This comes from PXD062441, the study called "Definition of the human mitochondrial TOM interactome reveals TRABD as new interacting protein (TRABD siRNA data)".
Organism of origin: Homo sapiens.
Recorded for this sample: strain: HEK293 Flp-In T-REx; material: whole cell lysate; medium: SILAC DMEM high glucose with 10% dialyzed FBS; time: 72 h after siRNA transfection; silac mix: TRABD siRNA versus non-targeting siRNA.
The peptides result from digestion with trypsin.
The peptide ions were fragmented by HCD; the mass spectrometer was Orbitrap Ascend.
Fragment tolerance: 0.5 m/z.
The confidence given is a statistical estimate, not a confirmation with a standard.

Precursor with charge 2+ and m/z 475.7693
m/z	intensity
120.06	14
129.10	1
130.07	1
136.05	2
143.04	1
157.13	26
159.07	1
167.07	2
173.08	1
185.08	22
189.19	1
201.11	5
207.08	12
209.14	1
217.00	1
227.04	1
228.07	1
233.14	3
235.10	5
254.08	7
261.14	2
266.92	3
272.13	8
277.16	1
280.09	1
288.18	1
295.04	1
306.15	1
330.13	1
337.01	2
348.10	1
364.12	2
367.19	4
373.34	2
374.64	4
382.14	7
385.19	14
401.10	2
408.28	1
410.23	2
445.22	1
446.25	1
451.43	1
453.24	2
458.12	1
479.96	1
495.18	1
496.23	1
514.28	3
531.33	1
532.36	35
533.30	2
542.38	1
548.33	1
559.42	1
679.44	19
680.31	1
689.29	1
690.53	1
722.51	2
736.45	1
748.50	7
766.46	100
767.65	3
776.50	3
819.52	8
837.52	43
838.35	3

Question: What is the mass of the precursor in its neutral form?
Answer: Subtract 1.00728 from the m/z and multiply the result by 2: 949.524 Da.

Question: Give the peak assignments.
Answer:
120.06: imm(F)
157.13: a2+
185.08: y1+ or b2+
266.92: y4++
367.19: y3-H2O+
385.19: y3+
514.28: y4-H2O+
532.36: y4+
533.30: y4+ 13C
679.44: y5+ or b6+
766.46: y6+
767.65: y6+ 13C
819.52: y7-H2O+
837.52: y7+
838.35: y7+ 13C

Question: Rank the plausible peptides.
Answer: LASFFLSR[Label:13C(6)15N(4)] [0.99]